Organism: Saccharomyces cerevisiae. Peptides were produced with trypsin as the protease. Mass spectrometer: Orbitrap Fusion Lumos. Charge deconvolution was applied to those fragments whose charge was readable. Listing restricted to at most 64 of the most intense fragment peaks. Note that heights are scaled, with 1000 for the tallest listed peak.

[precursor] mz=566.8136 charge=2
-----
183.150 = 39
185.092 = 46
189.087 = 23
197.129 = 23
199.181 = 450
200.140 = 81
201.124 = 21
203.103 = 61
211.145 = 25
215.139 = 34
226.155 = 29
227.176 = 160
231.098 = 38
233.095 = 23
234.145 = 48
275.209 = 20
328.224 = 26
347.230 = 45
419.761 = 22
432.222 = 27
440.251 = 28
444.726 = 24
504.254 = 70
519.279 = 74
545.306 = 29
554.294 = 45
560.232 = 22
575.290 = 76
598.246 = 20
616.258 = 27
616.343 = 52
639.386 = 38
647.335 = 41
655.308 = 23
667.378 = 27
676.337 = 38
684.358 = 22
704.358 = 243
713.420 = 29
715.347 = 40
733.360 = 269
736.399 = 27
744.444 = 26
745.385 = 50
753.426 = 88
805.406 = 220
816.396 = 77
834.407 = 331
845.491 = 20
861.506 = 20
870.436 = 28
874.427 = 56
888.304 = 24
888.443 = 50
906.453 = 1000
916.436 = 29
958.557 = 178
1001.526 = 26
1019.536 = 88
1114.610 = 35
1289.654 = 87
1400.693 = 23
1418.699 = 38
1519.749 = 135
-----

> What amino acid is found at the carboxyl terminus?
K, lysine.

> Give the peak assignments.
234.145 [y2 +SK]; 347.230 [y3 +I]; 519.279 [y5 +GD]; 647.335 [y6 +Q]; 704.358 [y7 +G]; 805.406 [y8 +T]; 906.453 [y9 +T]; 1019.536 [y10 +I]; 227.176 [b2 +II]; 328.224 [b3 +T]; 888.443 [y9-H2O]; 444.726 [y9-H2O++]; 1001.526 [y10-H2O]; 199.181 [a2]; 185.092 [internal TT-H2O]; 197.129 [internal IT-H2O]; 201.124 [internal IS]; 203.103 [internal TT]; 215.139 [internal IT]

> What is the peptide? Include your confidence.
* IITTGQGDISK: very strong, 99%

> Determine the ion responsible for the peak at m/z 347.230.
The peak at m/z 347.230 comes from y3, that is, the last 3 residues (ISK), charge 1+.

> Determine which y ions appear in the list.
y2, y3, y5, y6, y7, y8, y9 and y10.